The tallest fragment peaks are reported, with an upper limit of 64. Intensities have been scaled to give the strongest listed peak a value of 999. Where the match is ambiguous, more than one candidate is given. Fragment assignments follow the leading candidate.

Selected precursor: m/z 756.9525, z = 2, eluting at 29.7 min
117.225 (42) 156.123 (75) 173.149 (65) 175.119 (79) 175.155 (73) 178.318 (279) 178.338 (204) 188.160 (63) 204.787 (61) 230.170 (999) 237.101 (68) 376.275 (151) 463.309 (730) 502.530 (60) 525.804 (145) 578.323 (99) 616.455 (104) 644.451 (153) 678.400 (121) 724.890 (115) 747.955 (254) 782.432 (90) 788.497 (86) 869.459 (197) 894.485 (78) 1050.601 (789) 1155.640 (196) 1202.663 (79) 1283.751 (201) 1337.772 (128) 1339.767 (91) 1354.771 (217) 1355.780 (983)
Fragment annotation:
376.275 y1 +K(tmt)
463.309 y2 +S
782.432 y5 +GFN(deam)
869.459 y6 +S
644.451 b2 +(tmt)-GK(tmt)
788.497 b4 +SG
1050.601 b6 +FN(deam)
525.804 b6^2
616.455 a2
747.955 prec-18^2
230.170 whole tag
Plausible peptides: {"(tmt)-GK(tmt)SGFN(deam)SK(tmt)": "99%"}
Calculated mass: 1511.8916 Da
Mass error: -0.8 ppm
Matched intensity: 52%
Bond coverage: 5 of 7
Order not shown by the fragments: G1-K2, F5-N6

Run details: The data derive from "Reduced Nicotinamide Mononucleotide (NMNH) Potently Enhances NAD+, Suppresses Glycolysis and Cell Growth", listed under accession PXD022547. The sample was sourced from Homo sapiens. Recorded for this sample: material: cultured cells. Digestion protease: trypsin. Mass spectrometer Orbitrap Fusion Lumos, fragmentation HCD.